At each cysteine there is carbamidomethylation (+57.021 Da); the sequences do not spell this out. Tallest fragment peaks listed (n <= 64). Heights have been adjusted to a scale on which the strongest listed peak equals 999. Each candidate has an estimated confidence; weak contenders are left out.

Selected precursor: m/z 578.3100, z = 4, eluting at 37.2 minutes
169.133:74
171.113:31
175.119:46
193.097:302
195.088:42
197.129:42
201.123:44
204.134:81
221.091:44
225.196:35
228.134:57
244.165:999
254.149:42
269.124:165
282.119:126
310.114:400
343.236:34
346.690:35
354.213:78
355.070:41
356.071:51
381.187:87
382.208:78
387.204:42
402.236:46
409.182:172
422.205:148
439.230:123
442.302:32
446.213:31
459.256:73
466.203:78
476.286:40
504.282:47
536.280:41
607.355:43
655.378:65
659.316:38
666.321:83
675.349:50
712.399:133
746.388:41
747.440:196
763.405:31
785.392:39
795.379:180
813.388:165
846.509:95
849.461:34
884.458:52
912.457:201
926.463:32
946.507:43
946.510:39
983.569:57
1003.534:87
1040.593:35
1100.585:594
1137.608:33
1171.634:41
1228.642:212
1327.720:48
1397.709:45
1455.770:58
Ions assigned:
y2: 204.134
y4: 402.236
y5: 459.256
y7: 655.378
y8: 712.399
y9: 849.461
y10: 946.510
y11: 1003.534
y12: 1100.585
y14: 1228.642
y15: 1327.720
y17: 1455.770
b2: 221.091
b7: 659.316
b10: 912.457
a2: 193.097
a10: 884.458
internal VGA: 228.134
internal GPV: 254.149
internal PGN: 269.124
internal PGNI: 382.208
internal PGNIG: 439.230
internal PGPHG: 446.213
internal PGNIGP: 536.280
Proposed peptide: GYPGNIGPVGAVGAPGPHGPVGPTGK [0.90]
Formula: C104H160N30O30; Calculated mass: 2309.1917 Da; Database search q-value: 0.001; Measured neutral mass: 2309.211 Da; Order taken from the database: G1-Y2, P3-G7, P8-V9, G13-A14, P20-V21, P23-T24, G25-K26

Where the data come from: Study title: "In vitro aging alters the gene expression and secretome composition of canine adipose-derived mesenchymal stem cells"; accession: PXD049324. Material from Canis lupus familiaris was analysed. Sample conditions: strain: adipose-derived mesenchymal stem cells; material: secretome (conditioned culture medium); health: healthy donor; medium: serum-free DMEM low glucose, 48 h; extract: TCA/deoxycholate protein precipitation, trypsin digest. The proteins underwent trypsin digestion. What were the spectra measured on? Q Exactive Plus.